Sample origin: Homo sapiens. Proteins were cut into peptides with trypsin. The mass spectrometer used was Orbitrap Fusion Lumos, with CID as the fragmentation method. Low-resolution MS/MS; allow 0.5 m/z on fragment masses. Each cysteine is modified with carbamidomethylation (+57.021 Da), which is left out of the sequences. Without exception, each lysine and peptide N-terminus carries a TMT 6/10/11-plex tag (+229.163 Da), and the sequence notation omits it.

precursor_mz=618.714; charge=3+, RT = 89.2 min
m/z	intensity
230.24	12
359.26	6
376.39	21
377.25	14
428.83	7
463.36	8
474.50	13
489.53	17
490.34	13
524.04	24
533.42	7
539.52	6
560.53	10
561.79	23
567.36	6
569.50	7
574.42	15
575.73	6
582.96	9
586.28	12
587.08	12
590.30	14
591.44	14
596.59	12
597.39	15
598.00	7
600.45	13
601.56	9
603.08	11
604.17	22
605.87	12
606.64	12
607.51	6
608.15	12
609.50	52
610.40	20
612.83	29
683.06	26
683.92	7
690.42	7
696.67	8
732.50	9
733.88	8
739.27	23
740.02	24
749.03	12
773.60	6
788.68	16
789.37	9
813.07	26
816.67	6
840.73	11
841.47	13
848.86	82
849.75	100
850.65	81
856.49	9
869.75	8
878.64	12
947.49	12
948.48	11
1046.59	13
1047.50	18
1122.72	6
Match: FIEIGSGTSKK (prob. 98%)
Modifications: only the fixed ones | Elemental formula: C76[13C]12H147N16[15N]3O23 | Explained intensity: 18% | From protein: RISC-loading complex subunit TARBP2 (TARBP2, Q15633) | Location: 201-211 | Taxon: Homo sapiens | Precursor neutral mass: 1853.120 Da | Order not fixed by the main ion series: F1-I2, E3-I4, S6-K10
Annotation:
y1-NH3: 359.26
y1: 376.39
y6^2: 533.42
y7^2 or b9^2: 561.79
y8-H2O^2: 609.50
prec-H2O^3: 612.83
y9^2: 683.06
b4: 732.50
b5: 789.37
y7: 1122.72